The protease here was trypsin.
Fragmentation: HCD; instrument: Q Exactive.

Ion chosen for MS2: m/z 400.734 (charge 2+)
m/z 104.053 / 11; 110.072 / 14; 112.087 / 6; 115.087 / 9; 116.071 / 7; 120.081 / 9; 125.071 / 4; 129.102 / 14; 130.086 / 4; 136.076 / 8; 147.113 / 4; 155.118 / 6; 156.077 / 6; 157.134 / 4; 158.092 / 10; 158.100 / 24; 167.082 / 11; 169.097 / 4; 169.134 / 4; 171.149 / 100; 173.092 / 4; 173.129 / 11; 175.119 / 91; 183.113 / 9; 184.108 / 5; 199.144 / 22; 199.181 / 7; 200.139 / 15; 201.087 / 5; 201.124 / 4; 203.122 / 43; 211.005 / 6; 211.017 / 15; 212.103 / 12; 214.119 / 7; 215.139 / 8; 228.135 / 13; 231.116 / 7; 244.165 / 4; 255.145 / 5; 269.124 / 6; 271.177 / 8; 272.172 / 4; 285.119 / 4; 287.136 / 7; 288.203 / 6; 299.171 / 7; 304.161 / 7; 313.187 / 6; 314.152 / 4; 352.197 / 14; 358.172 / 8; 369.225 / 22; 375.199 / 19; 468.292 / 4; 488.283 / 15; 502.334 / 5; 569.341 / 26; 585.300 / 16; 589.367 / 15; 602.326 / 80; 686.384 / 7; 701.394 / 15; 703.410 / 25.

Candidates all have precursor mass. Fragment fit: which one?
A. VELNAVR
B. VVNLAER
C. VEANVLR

B, namely VVNLAER.

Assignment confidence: 99%
Peak identities:
171.15 a2
175.12 y1
602.33 y5
199.14 b2
375.20 y3
585.30 y5-NH3
488.28 y4
200.14 int NL-CO
701.39 y6
228.14 int NL
158.09 y1-NH3
358.17 y3-NH3
304.16 y2
287.14 y2-NH3
299.17 int NLA
214.12 int VN
112.09 Imm-R-NH3
313.19 b3
201.09 int AE
173.09 int AE-CO